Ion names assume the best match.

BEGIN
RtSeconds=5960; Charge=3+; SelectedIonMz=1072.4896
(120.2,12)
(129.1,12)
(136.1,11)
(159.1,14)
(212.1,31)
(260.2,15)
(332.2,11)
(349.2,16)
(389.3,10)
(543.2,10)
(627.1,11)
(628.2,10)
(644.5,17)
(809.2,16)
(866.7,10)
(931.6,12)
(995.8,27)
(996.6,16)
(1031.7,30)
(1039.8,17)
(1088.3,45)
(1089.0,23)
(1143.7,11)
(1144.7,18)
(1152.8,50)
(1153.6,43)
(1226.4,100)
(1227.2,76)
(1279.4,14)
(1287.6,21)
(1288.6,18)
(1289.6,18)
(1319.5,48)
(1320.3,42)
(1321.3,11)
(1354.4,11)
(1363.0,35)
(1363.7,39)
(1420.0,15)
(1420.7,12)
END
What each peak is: [(120.2, "imm F"), (129.1, "y1-H2O"), (212.1, "b3-H2O"), (260.2, "y2"), (349.2, "a4"), (389.3, "y3"), (809.2, "y14^2"), (931.6, "y16^2"), (995.8, "y17^2"), (1031.7, "y18^2"), (1088.3, "y19^2"), (1152.8, "y20^2"), (1226.4, "y21^2"), (1319.5, "y22^2"), (1363.0, "y23^2"), (1420.0, "y24^2")]
Candidates:
- ASAFNSWFENAEEDLTDPVRCN[Deamidated]SLEEIK | favoured, 70%
Precursor neutral mass: 3214.447 Da

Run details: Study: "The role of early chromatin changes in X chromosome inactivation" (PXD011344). Taxonomy: Mus musculus. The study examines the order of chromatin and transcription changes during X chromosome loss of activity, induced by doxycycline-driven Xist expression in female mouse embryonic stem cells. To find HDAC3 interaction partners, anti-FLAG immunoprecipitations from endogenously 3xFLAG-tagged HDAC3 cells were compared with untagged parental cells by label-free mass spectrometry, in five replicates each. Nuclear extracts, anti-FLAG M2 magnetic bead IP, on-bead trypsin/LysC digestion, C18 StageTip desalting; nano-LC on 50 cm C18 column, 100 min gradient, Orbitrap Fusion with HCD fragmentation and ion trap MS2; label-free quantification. Sample conditions: strain: TX1072 female embryonic stem cell line or derived clone; material: embryonic stem cell nuclear extract; extract: anti-FLAG immunoprecipitation, on-bead digest. Digestion protease: trypsin. Tandem mass spectra were obtained on Orbitrap Fusion by means of HCD fragmentation. Fragment tolerance: 0.5 m/z.